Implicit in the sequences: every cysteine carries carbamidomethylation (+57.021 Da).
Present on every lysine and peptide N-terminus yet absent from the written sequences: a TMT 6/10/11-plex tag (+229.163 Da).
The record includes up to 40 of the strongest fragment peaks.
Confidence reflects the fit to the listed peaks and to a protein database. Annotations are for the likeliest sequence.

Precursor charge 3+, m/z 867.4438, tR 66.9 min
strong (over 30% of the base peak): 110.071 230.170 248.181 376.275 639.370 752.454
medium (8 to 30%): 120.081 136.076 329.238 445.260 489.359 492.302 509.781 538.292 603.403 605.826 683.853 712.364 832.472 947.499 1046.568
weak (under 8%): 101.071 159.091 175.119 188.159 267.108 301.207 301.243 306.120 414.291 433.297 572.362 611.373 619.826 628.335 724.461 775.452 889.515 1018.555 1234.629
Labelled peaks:
376.275,y1
489.359,y2
603.403,y3
775.452,y5
832.472,y6
947.499,y7
1046.568,y8
1234.629,y10
329.238,b1
492.302,b2
639.370,b3
752.454,b4
889.515,b5
445.260,b5++
1018.555,b6
509.781,b6++
538.292,b7++
619.826,b8++
683.853,b9++
712.364,b10++
301.243,a1
611.373,a3
724.461,a4
267.108,int. HE
101.071,imm Q
110.071,imm H
120.081,imm F
136.076,imm Y
230.170,intact tag
Best candidate: VYFIHEGYQGMVDGGDNIK - firm
PTMs: only the fixed ones
Mass error: -2.0 ppm
Bond coverage: 17 of 18
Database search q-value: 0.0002
Species: Oreochromis niloticus
Order not shown by the fragments: G15-D16

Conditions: The sample material stems from Oreochromis niloticus niloticus. Conditions of this sample: fraction: 10. Enzyme: trypsin. The peptide ions were fragmented by HCD; the mass spectrometer was Q Exactive.